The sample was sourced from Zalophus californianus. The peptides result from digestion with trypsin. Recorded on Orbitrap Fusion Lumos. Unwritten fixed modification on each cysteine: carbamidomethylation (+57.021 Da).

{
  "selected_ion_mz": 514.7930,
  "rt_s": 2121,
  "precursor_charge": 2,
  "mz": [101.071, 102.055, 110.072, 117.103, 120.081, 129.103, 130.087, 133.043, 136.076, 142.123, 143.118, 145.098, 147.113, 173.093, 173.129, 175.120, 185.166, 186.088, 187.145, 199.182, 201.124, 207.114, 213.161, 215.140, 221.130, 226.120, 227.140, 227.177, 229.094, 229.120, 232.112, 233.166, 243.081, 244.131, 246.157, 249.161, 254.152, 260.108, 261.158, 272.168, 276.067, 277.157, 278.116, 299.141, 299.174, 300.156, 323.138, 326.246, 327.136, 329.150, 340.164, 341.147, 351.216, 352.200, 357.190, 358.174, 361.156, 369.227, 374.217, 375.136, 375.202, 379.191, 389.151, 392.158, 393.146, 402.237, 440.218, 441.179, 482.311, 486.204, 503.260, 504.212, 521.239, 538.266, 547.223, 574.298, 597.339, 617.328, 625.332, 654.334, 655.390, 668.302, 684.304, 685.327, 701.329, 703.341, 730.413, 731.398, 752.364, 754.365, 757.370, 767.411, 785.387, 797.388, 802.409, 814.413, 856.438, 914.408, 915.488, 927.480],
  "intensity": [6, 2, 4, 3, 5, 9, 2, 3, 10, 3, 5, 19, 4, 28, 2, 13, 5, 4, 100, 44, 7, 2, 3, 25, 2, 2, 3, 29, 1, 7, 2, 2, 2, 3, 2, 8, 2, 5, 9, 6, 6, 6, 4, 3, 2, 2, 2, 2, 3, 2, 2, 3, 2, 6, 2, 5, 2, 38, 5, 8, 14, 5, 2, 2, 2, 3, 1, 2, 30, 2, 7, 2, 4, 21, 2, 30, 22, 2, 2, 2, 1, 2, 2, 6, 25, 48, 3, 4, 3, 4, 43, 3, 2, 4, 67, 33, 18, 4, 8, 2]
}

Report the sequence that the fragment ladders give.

The precursor is at m/z 514.7930, its charge is 2+, and its neutral mass is 1027.571 Da.

y fragments, read from the C-terminus, starting with one water and one proton (19.018):
y1 175.120: +156.102 = R
y2 246.157: +71.037 = A
y3 374.217: +128.060 = Q
y4 503.260: +129.043 = E
y5 574.298: +71.038 = A
y6 703.341: +129.043 = E
y7 802.409: +99.068 = V
y8 915.488: +113.079 = L/I
Mass difference, last y ion to MH+: 113.09 = L/I

b series from the N-terminal end, starting value H+ (1.007):
b2 227.177: +226.170 = perhaps L/I + L/I
b3 326.246: +99.069 = V

The spectrum matches LLVEAEQAR, whose calculated mass is 1027.566 Da. The mass differences alone cannot distinguish L from I.

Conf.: very high, 99%
Peak assignments:
ion	m/z
y7	802.409
y6	703.341
a2	199.182
y5	574.298
b2	227.177
y1	175.120
y8	915.488
y4	503.260
immonium Q	101.071
y6-H2O	685.327
y3	374.217
immonium E	102.055
y2	246.157
y3-NH3	357.190
b3	326.246
y7-NH3	785.387
int(VEA)	300.156
Probable second peptide in the scan: TAVCDIPPR/2 at m/z 514.77, with b2 173.093, y3 369.227, y4 482.311, b5 547.223, y5 597.339, y6 757.370, y7 856.438, y8 927.480